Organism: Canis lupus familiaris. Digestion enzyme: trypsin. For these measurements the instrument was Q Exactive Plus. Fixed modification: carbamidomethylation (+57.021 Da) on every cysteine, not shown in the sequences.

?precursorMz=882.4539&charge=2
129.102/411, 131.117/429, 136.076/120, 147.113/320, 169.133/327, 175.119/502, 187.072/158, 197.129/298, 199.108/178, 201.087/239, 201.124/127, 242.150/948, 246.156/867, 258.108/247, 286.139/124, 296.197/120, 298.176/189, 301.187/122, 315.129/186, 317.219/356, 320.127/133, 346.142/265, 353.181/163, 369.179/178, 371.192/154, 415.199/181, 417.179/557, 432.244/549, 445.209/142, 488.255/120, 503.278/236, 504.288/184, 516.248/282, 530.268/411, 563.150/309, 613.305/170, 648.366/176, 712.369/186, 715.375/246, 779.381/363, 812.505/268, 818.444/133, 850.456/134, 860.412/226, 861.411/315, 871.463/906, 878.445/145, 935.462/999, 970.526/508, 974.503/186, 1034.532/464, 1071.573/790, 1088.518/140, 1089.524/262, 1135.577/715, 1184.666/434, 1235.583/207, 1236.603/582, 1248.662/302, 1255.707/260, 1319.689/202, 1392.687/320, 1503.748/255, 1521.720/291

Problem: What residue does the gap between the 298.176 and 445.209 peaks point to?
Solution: Spacing 147.033 -> methionine (M) with oxidation, residue mass 147.035.

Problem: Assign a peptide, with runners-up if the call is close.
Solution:
  VPTM[Oxidation]ALTVGVGTLM[Oxidation]DAR (confidence 99%)

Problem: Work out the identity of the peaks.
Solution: 169.133 = a2+ | 175.119 = y1+ | 197.129 = b2+ | 246.156 = y2+ | 298.176 = b3+ | 320.127 = internal-TM[Oxidation]A | 346.142 = internal-PTM[Oxidation] | 417.179 = internal-PTM[Oxidation]A | 445.209 = b4+ | 488.255 = a5+ | 516.248 = b5+ | 530.268 = internal-PTM[Oxidation]AL | 712.369 = b7-H2O+ | 715.375 = y7-CH4SO+ | 850.456 = precursor-CH4SO++ | 861.411 = y8-NH3+ | 871.463 = y9-CH4SO+ | 878.445 = y8+ | 935.462 = y9+ | 970.526 = y10-CH4SO+ | 1034.532 = y10+ | 1071.573 = y11-CH4SO+ | 1135.577 = y11+ | 1184.666 = y12-CH4SO+ | 1248.662 = y12+ | 1255.707 = y13-CH4SO+ | 1319.689 = y13+

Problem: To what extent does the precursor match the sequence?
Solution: Since the calculated m/z is 882.4551, the error works out to -1.4 ppm.